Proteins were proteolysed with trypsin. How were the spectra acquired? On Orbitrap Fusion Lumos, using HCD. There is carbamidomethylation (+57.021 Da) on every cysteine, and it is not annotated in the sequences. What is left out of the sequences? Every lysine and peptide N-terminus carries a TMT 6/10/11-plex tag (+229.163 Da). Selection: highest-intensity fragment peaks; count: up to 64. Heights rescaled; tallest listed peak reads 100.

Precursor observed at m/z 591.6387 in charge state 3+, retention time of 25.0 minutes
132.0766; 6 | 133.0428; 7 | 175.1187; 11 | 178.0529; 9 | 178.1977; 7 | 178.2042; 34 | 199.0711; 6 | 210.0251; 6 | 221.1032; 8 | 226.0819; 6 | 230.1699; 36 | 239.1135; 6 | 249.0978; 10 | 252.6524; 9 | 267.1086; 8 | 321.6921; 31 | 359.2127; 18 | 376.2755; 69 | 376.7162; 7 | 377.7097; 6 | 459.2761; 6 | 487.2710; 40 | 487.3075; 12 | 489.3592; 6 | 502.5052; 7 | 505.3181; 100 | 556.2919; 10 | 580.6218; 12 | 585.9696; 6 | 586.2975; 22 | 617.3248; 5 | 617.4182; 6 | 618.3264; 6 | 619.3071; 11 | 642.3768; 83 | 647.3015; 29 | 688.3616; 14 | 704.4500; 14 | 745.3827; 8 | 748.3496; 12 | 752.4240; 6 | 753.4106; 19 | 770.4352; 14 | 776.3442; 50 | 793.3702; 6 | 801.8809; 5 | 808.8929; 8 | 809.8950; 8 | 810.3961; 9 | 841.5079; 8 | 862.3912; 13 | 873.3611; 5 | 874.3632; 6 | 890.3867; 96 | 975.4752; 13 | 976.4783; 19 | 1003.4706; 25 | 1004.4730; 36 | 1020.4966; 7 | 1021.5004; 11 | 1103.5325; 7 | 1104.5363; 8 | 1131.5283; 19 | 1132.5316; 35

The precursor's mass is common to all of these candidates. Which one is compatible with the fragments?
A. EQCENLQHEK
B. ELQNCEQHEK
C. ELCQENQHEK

Option: A; peptide: EQCENLQHEK.

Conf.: 99%
Annotation: 133.0428 immonium C(cam); 230.1699 whole tag; 239.1135 internal HE-CO; 249.0978 internal HE-H2O; 267.1086 internal HE; 321.6921 y3++; 359.2127 b1; 376.2755 y1; 376.7162 y4-H2O++; 459.2761 a2; 487.2710 b2; 487.3075 y2-H2O; 505.3181 y2; 619.3071 a3; 642.3768 y3; 647.3015 b3; 748.3496 a4; 752.4240 y4-H2O; 753.4106 y4-NH3; 770.4352 y4; 776.3442 b4; 862.3912 a5; 873.3611 b5-NH3; 874.3632 b5-NH3 13C; 890.3867 b5; 975.4752 a6; 1003.4706 b6; 1103.5325 a7; 1104.5363 a7 13C; 1131.5283 b7